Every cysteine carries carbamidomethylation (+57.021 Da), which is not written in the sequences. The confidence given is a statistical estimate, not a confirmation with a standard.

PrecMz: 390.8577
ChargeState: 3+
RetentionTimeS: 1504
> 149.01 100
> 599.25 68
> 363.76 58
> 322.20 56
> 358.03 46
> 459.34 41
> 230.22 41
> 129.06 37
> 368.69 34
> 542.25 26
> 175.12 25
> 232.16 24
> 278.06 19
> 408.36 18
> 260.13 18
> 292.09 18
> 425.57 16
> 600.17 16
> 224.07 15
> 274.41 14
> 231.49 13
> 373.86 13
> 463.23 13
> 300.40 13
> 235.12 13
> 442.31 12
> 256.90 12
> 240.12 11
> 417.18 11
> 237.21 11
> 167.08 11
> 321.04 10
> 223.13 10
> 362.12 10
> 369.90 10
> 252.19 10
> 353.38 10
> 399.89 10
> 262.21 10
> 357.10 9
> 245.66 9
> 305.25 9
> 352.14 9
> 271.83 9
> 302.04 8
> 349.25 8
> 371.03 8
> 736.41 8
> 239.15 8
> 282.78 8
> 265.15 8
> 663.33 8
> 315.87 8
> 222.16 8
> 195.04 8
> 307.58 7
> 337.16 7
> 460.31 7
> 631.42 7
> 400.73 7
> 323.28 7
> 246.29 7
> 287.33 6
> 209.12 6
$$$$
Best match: QKNHGM[Oxidation]HFR
P(correct): 0.99
Mods: oxidation on M6; Formula: C49H75N19O13S; Theoretical neutral mass: 1169.5512 Da; Source protein: Ribulose bisphosphate carboxylase large chain (rbcL, O03042); Measured neutral mass: 1169.551 Da; Residues the ladder does not order: Q1-K2, N3-H4, G5-M6
Matched peaks: [(175.12, "y1 +R"), (322.20, "y2 +F"), (459.34, "y3 +H"), (230.22, "y3²⁺"), (663.33, "y5 +GM[Oxidation]"), (129.06, "b2²⁺ +QK"), (239.15, "b2-H2O"), (240.12, "b2-NH3"), (460.31, "y3 13C")]

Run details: Derived from Arabidopsis thaliana. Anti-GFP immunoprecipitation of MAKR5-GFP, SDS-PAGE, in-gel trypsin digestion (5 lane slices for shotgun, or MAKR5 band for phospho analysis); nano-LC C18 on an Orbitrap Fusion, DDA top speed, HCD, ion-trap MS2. The enzyme used for digestion was trypsin. Spectra from Orbitrap Fusion. Fragment m/z values are accurate only to about 0.5.